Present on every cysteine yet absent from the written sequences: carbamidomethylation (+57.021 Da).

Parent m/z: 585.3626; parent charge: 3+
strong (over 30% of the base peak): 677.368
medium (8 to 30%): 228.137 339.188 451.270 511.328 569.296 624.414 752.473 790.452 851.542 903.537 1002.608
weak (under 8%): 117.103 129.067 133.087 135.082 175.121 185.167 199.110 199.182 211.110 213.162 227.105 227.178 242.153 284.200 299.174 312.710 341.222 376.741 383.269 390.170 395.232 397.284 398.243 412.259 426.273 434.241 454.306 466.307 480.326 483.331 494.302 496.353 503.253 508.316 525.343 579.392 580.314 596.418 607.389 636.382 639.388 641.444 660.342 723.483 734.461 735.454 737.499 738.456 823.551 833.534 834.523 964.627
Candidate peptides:
- VQLLGLQVLLPEYLR - 0.99
Modifications: none; Formula: C83H140N20O21; Precursor mass error: +9.0 ppm; Protein: BMP/retinoic acid-inducible neural-specific protein 2 (BRINP2, Q9C0B6); Location: 255-269; Protein's organism: Homo sapiens
Peak identities: 175.121 is y1, 451.270 is y3, 580.314 is y4, 677.368 is y5, 339.188 is y5²⁺, 790.452 is y6, 903.537 is y7, 1002.608 is y8, 228.137 is b2, 341.222 is b3, 454.306 is b4, 511.328 is b5, 624.414 is b6, 752.473 is b7, 851.542 is b8, 964.627 is b9, 434.241 is y3-NH3, 660.342 is y5-NH3, 211.110 is b2-NH3, 494.302 is b5-NH3, 607.389 is b6-NH3, 734.461 is b7-H2O, 735.454 is b7-NH3, 833.534 is b8-H2O, 834.523 is b8-NH3, 483.331 is a5, 596.418 is a6, 823.551 is a8, 185.167 is VL-CO internal, 199.110 is PE-CO internal, 199.182 is LL-CO internal, 213.162 is VL internal, 227.105 is PE internal, 227.178 is LL internal, 242.153 is QL internal, 284.200 is LLG internal, 299.174 is GLQ internal, 390.170 is PEY internal, 397.284 is LLGL internal, 398.243 is GLQV internal, 412.259 is QLLG internal, 503.253 is LPEY internal

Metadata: Organism(s): Homo sapiens. enzyme=trypsin. Tandem mass spectra were obtained by HCD.